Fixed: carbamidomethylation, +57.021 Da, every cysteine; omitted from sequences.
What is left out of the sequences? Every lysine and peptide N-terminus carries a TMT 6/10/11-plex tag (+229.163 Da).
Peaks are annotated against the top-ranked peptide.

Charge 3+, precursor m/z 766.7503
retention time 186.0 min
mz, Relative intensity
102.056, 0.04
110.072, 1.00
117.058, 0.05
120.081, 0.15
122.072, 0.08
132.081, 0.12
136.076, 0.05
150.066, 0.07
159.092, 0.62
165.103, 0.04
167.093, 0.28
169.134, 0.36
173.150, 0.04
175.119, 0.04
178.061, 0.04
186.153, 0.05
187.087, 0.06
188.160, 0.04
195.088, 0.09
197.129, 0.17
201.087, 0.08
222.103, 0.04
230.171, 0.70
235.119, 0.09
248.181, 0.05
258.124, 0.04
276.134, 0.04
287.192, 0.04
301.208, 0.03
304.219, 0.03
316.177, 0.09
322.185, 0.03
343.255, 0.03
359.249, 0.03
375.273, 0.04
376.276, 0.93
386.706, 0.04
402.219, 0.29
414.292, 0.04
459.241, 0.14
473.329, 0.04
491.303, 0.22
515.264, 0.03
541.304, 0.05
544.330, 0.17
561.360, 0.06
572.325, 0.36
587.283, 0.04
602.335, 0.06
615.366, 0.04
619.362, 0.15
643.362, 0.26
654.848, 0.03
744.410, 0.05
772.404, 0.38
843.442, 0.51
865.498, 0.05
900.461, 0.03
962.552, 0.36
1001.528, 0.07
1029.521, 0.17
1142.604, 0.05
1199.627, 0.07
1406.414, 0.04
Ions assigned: 376.276 -> y1 +K, 491.303 -> y2 +D, 619.362 -> y3 +Q, 865.498 -> y5 +VF, 962.552 -> y6 +P, 287.192 -> b1 +G, 402.219 -> b2 +D, 459.241 -> b3 +G, 572.325 -> b4 +I, 643.362 -> b5 +A, 772.404 -> b6 +E, 843.442 -> b7 +A, 1029.521 -> b8 +W, 1142.604 -> b9 +L, 1199.627 -> b10 +G, 359.249 -> y1-NH3, 602.335 -> y3-NH3, 541.304 -> y7-H2O²⁺, 544.330 -> a4, 615.366 -> a5, 744.410 -> a6, 1001.528 -> a8, 167.093 -> GH-CO internal, 169.134 -> PV-CO internal, 195.088 -> GH internal, 197.129 -> PV internal, 201.087 -> AE internal, 235.119 -> HP internal, 258.124 -> AW internal, 276.134 -> FQ internal, 587.283 -> PVFQD internal, 102.056 -> immonium E, 110.072 -> immonium H, 120.081 -> immonium F, 159.092 -> immonium W, 230.171 -> intact tag
Candidates, best first: {"GDGIAEAWLGHPVFQDK": "99%"}
Mods: only the fixed ones; Formula: C100[13C]8H162N24[15N]2O29; Calculated mass: 2297.2210 Da; Precursor error: +3.5 ppm; Protein: Photosystem II CP47 reaction center protein (psbB, Q4G3C5); Taxon: Emiliania huxleyi

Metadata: Sample organism: Emiliania huxleyi. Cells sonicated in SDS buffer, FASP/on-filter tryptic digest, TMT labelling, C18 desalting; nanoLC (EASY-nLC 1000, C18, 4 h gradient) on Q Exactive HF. Proteins were proteolysed with trypsin. Fragmentation was carried out by HCD, with Q Exactive HF as the instrument.